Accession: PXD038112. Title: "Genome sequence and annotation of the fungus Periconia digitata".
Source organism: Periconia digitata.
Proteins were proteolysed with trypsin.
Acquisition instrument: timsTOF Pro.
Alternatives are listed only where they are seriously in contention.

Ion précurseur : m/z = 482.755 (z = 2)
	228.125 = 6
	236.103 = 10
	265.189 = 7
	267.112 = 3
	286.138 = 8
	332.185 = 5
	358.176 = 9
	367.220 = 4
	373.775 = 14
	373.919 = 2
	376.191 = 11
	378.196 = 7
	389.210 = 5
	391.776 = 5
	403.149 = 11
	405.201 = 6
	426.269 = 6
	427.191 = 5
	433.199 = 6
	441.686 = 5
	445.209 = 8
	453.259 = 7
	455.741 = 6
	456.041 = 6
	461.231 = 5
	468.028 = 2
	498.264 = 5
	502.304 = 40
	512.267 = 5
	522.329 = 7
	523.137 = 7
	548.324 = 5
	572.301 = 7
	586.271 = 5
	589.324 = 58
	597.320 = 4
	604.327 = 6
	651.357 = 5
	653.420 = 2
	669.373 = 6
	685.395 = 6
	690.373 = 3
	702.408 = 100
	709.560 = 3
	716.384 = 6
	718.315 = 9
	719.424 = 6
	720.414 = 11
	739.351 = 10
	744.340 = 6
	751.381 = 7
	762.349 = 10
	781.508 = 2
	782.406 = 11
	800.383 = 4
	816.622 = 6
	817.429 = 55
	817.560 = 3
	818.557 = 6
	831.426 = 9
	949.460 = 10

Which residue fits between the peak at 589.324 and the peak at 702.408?
Difference 113.084, in line with leucine or isoleucine (L/I) (residue mass 113.084).

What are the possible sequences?
FDLSIGGQK - secure

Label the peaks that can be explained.
332.19 y3 | 389.21 y4 | 502.30 y5 | 589.32 y6 | 702.41 y7 | 817.43 y8 | 376.19 b3 | 572.30 y6-NH3 | 685.40 y7-NH3 | 358.18 b3-H2O | 445.21 b4-H2O | 800.38 b8-H2O

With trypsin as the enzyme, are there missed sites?
No missed sites.

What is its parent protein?
peptidylprolyl isomerase (PDIGIT_LOCUS15619, A0A9W4XZF4), residues 36 to 44.